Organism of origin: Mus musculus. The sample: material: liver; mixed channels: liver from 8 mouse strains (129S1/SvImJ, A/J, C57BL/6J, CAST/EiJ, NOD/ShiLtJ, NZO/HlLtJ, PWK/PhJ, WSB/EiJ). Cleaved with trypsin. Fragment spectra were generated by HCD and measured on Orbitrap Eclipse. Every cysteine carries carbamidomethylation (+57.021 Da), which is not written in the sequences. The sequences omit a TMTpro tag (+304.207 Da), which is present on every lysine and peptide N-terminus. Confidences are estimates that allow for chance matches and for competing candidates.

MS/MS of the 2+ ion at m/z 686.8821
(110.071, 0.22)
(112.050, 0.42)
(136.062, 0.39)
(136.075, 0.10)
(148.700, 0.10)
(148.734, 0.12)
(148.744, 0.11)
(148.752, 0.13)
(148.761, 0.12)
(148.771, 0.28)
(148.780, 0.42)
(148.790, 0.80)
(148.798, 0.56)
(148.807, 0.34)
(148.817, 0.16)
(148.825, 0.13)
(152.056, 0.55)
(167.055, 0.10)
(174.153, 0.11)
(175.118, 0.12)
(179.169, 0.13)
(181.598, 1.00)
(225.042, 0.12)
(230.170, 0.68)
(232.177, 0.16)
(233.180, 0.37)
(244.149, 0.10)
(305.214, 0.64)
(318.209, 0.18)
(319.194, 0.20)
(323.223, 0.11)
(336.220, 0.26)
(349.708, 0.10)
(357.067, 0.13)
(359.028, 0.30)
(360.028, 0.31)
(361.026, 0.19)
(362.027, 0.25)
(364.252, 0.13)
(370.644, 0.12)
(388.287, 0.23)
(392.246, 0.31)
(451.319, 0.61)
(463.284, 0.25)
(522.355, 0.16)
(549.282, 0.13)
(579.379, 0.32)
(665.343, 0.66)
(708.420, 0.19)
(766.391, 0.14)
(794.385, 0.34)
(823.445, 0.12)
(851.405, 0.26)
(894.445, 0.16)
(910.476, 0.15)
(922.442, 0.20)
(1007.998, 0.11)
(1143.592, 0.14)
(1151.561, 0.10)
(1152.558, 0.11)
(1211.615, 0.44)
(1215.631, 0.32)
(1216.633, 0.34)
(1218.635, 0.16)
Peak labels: 451.32: y1 +K | 522.36: y2 +A | 579.38: y3 +G | 708.42: y4 +E | 823.45: y5 +D | 910.48: y6 +S | 392.25: b1 +S | 463.28: b2 +A | 665.34: b4 +SD | 794.39: b5 +E | 851.41: b6 +G | 922.44: b7 +A | 364.25: a1 | 766.39: a5 | 894.45: a7 | 305.21: intact tag
Best hit: SASDEGAK, 0.99
Modifications: only the fixed ones
Molecular formula: C45[13C]14H99N11[15N]4O21
Theoretical neutral mass: 1371.7491 Da
Error: +0.4 ppm
Intensity explained: 28%
Bonds covered: 7 of 7
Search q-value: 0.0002
From protein: Sialidase-1 (Neu1, O35657)
Species: Mus musculus
Measured neutral mass: 1371.750 Da
Residues the ladder does not order: none